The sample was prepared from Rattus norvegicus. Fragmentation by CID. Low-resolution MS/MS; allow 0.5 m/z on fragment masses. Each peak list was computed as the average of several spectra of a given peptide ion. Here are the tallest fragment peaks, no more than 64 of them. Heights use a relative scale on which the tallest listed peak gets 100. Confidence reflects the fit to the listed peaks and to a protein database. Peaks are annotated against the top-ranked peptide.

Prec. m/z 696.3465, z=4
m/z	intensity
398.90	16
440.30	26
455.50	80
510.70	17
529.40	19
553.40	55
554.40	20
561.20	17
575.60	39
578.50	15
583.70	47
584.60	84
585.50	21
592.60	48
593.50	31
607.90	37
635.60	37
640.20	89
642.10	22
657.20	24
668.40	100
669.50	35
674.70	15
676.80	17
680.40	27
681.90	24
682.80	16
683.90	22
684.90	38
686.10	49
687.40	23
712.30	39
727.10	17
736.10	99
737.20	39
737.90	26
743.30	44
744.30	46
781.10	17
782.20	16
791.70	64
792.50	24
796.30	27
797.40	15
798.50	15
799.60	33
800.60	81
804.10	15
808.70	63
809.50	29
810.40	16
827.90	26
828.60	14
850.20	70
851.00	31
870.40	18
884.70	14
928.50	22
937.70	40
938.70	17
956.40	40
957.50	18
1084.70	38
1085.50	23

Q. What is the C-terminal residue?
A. R (arginine).

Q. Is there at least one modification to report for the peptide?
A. Yes (cyclisation to pyroglutamate on E1).

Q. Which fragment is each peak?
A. {"y3": 440.30, "y4": 553.40, "y5": 668.40, "y6": 796.30, "y6++": 398.90, "y7++": 455.50, "y10++": 642.10, "y12++": 736.10, "y13++": 800.60, "y14++": 850.20, "y18+++": 743.30, "b6": 712.30, "b8": 956.40, "b9": 1084.70, "b10++": 592.60, "b14++": 808.70, "b16++": 937.70, "b19+++": 744.30, "b22+++": 870.40, "b16-H2O++ or a8": 928.50, "y4 13C": 554.40, "y5 13C": 669.50, "y6 13C": 797.40, "b8 13C": 957.50, "b9 13C": 1085.50}

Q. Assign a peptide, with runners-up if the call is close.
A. E[Glu->pyro-Glu]DESIRPFKVETSDEEIKDLHQR
Match confidence: firm, 99%